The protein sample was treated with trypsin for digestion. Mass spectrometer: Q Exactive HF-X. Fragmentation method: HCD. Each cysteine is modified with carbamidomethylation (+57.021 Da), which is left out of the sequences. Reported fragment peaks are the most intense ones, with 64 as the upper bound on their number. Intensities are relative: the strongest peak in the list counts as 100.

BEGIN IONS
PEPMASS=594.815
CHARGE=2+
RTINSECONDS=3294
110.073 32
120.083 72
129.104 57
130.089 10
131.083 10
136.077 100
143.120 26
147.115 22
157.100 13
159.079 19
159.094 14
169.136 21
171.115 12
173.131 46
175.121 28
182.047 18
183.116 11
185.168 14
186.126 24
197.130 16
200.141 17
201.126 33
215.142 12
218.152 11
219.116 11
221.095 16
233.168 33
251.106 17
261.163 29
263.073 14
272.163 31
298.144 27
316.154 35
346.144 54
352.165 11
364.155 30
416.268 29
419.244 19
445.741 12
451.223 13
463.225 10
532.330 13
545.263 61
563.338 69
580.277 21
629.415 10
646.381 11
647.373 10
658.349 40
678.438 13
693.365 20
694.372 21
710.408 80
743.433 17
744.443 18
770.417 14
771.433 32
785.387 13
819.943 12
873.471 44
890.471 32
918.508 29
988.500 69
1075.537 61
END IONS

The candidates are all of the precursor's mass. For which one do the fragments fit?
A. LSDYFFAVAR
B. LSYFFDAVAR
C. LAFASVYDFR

Option A: LSDYFFAVAR.

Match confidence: high, 99%
Fragment assignments: immonium F 120.083, immonium Y 136.077, internal-AV-CO 143.120, internal-AV 171.115, a2 173.131, y1 175.121, b2-H2O 183.116, b2 201.126, internal-FA 219.116, b3-H2O 298.144, b3 316.154, y4 416.268, y5 563.338, y6 710.408, y7 873.471, y8 988.500, y9 1075.537
Probably mixed in: VDHLDIIDDPNIMIR (3+), giving b3 352.165, b5 580.277, y5 646.381, b6 693.365, y6 743.433